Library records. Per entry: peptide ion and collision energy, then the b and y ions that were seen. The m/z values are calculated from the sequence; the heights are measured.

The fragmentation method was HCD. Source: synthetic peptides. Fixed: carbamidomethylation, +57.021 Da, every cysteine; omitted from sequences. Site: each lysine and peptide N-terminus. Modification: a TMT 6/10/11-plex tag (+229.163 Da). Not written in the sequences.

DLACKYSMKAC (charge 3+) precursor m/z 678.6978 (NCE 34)
[
    345.20 [100] "b(1)"
    179.05 [43] "y(1)"
    458.28 [29] "b(2)"
    529.32 [24] "b(3)"
    648.85 [24] "b(7) 2+"
    845.45 [24] "y(10) 2+"
    605.34 [22] "b(6) 2+"
    523.81 [20] "b(5) 2+"
    607.34 [20] "y(3)"
    825.42 [20] "y(5)"
    673.37 [16] "y(7) 2+"
    714.38 [13] "b(8) 2+"
    788.91 [13] "y(9) 2+"
    689.35 [11] "b(4)"
    738.38 [11] "y(4)"
    753.39 [11] "y(8) 2+"
    988.48 [11] "y(6)"
    250.09 [3] "y(2)"
]

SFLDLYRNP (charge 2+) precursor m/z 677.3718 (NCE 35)
[
    692.38 [100] "b(4)"
    662.36 [65] "y(5)"
    562.82 [47] "b(7) 2+"
    805.47 [37] "b(5)"
    619.84 [33] "b(8) 2+"
    968.53 [19] "b(6)"
    116.07 [18] "y(1)"
    317.20 [17] "b(1)"
    464.27 [15] "b(2)"
    577.35 [12] "b(3)"
    777.39 [10] "y(6)"
    1037.54 [10] "y(8)"
    230.11 [6] "y(2)"
    386.21 [5] "y(3)"
]

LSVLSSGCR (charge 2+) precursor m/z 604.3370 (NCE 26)
[
    865.42 [100] "y(8)"
    343.25 [73] "b(1)"
    642.44 [56] "b(4)"
    175.12 [38] "y(1)"
    729.47 [37] "b(5)"
    679.32 [36] "y(6)"
    529.35 [34] "b(3)"
    1033.55 [32] "b(8)"
    430.29 [28] "b(2)"
    873.52 [28] "b(7)"
    566.24 [27] "y(5)"
    816.50 [15] "b(6)"
    778.39 [13] "y(7)"
    479.20 [9] "y(4)"
]

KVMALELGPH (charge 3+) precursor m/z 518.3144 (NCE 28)
[
    650.91 [100] "b(8) 2+"
    565.85 [95] "b(6) 2+"
    622.40 [28] "b(7) 2+"
    253.13 [25] "y(2)"
    501.33 [17] "b(5) 2+"
    156.08 [16] "y(1)"
    423.24 [15] "y(4)"
    310.15 [13] "y(3)"
    444.79 [9] "b(4) 2+"
    343.75 [5] "b(2) 2+"
    409.27 [5] "b(3) 2+"
    294.22 [4] "b(1) 2+"
    552.28 [1] "y(5)"
    665.36 [1] "y(6)"
    736.40 [1] "y(7)"
    867.44 [1] "y(8)"
    1130.70 [1] "b(6)"
]